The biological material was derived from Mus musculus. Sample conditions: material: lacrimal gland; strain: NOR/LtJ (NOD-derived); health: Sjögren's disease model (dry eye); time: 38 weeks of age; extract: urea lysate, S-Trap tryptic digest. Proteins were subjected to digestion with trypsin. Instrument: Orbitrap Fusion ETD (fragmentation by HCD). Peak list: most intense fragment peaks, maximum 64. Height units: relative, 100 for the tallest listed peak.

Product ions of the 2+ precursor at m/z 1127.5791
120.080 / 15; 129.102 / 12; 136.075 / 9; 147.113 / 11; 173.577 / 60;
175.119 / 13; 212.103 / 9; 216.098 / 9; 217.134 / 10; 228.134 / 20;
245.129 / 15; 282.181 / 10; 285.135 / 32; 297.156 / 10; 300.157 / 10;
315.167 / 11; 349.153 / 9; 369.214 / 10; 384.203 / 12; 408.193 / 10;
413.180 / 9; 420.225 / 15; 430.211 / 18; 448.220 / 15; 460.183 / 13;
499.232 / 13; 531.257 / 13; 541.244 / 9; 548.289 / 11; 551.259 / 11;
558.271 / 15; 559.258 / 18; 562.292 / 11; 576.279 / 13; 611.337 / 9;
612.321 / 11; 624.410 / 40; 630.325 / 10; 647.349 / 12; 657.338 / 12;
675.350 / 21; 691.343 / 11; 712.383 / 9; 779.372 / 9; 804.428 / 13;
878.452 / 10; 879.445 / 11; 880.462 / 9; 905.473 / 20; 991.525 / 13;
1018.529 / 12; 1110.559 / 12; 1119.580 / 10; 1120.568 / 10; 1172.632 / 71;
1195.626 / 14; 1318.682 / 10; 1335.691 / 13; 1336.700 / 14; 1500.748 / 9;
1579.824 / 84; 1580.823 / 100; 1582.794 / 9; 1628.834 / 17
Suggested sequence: VQSFGGVPFYPGITLETWQK (confidence 99%)
Chemical formula: C108H156N24O29 | Calculated monoisotopic mass: 2253.1470 Da | Share of listed intensity explained: 52% | Backbone bonds with an ion: 11 of 19 | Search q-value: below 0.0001 | Protein match: Macrophage-expressed gene 1 protein (Mpeg1, A1L314) | Measured neutral mass: 2253.144 Da | Order not fixed by the main ion series: V1-Q2, F4-G6, P8-F9, P11-I13, T17-Q19
Annotation: y1 147.11, y4 562.29, y5 691.34, y6 804.43, y7 905.47, y10 1172.63, y11 1335.69, y13 1579.82, b2 228.13, b3 315.17, b6 576.28, b7 675.35, y1-H2O 129.10, y11-NH3 1318.68, b3-H2O 297.16, b6-H2O 558.27, b6-NH3 559.26, b7-H2O 657.34, a7 647.35, int SFGG 349.15, int PGIT 369.21, int PFY 408.19, int PGITLE 611.34, imm F 120.08, imm Y 136.08, y11 isotope 1336.70, y13 isotope 1580.82